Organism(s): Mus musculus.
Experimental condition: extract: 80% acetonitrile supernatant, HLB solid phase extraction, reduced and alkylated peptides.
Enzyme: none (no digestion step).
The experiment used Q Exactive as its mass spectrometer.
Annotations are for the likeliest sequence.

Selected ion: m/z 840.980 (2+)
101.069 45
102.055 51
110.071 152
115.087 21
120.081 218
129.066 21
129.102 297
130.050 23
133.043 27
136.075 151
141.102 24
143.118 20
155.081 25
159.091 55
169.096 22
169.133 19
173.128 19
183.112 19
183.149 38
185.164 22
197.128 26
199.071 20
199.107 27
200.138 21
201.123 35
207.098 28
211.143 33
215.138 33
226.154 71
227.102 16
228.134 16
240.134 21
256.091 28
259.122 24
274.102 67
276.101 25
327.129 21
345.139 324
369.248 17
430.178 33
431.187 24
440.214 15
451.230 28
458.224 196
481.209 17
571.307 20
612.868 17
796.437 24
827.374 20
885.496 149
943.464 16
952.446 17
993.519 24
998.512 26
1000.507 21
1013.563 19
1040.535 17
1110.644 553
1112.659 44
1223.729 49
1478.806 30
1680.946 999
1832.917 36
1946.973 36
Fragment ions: 885.50 y8, 1110.64 y10 +PK, 1223.73 y11 +L, 130.05 b1 +[Acetyl]-S, 274.10 b3 +SG, 345.14 b4 +A, 458.22 b5 +L, 571.31 b6 +L, 1478.81 b14, 199.07 b2-H2O, 256.09 b3-H2O, 327.13 b4-H2O, 440.21 b5-H2O, 102.06 a1, 1680.95 parent, 101.07 imm Q
Peptide candidates:
- [Acetyl]-SSGALLPKPQMRGLLA (confidence 99%)
Backbone bonds with an ion: 7 of 15
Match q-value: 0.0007
Species: Mus musculus
Observed mass: 1679.945 Da